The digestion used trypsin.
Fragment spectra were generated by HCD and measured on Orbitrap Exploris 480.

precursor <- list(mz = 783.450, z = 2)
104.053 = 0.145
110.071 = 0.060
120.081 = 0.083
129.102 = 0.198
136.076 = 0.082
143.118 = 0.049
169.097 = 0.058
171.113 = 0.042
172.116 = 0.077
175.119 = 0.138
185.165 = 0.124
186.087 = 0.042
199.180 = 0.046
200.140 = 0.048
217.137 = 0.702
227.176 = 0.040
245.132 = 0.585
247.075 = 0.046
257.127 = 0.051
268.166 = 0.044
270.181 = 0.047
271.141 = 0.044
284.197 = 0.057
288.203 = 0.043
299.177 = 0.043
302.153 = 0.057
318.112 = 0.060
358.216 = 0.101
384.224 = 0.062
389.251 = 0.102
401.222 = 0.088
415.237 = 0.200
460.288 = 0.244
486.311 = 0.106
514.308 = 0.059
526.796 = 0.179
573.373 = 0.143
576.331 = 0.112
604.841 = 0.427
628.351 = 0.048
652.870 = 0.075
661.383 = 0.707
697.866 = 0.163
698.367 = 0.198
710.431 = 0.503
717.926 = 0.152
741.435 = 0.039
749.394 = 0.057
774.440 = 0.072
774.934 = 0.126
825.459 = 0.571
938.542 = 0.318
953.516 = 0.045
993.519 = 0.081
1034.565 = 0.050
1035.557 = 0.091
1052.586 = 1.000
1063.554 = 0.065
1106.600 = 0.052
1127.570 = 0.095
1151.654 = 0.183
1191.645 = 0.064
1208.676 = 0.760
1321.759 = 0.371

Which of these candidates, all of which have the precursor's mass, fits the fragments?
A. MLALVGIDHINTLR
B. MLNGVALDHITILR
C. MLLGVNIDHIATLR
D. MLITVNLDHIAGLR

MLLGVNIDHIATLR, labeled C. Matched b and y ions: 7 for A, 6 for B, 25 for C and 9 for D.

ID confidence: 0.90
Peaks accounted for:
immonium M	104.053
immonium H	110.071
internal-LG-CO	143.118
internal-LG	171.113
y1	175.119
internal-LL-CO	199.180
a2	217.137
internal-LL	227.176
b2	245.132
internal-LGV	270.181
internal-GVN	271.141
internal-LLG	284.197
y2	288.203
b3	358.216
internal-LGVN	384.224
y3	389.251
b4	415.237
y4	460.288
a5	486.311
b5	514.308
y9++	526.796
y5	573.373
y10++	576.331
y11++	604.841
b6	628.351
y12-NH3++	652.870
y12++	661.383
y6	710.431
y13++	717.926
b7	741.435
parent-H2O++	774.440
parent-NH3++	774.934
y7	825.459
y8	938.542
b9	993.519
y9-NH3	1035.557
y9	1052.586
b10	1106.600
y10	1151.654
y11-NH3	1191.645
y11	1208.676
y12	1321.759